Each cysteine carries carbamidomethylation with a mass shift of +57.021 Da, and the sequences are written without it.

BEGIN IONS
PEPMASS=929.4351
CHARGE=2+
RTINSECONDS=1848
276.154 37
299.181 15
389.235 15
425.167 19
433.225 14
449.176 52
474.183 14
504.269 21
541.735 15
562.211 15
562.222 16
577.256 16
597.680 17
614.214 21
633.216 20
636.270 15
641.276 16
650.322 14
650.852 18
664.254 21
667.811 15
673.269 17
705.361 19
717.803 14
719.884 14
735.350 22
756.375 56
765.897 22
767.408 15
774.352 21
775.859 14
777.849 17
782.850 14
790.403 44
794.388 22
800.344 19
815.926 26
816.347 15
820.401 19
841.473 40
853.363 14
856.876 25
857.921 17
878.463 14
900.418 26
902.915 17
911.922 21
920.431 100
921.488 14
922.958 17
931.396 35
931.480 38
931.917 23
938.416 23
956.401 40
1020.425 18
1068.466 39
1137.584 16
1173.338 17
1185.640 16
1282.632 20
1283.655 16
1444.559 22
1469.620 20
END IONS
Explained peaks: y2 (276.154) | y3 (389.235) | y4 (504.269) | y7 (790.403) | y10 (1137.584) | y15(2+) (820.401) | b6 (664.254) | b10 (1068.466) | b14 (1469.620) | b15-H2O(2+) (782.850) | prec-H2O(2+) (920.431)
Peptide call: MSESQTGPHITANDLEK, 0.90
Mods: none; Molecular formula: C76H124N22O30S; Precursor error: -1.0 ppm; Intensity explained: 24%; Observed mass: 1856.856 Da; Order not shown by the fragments: M1-S2, E3-T6, P8-I10, T11-N13, E16-K17

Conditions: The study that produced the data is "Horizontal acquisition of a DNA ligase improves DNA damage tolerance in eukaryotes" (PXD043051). The sample was prepared from Adineta vaga. The sample: material: whole animal soluble protein extract. Proteolytic enzyme: trypsin. Instrument | timsTOF Pro.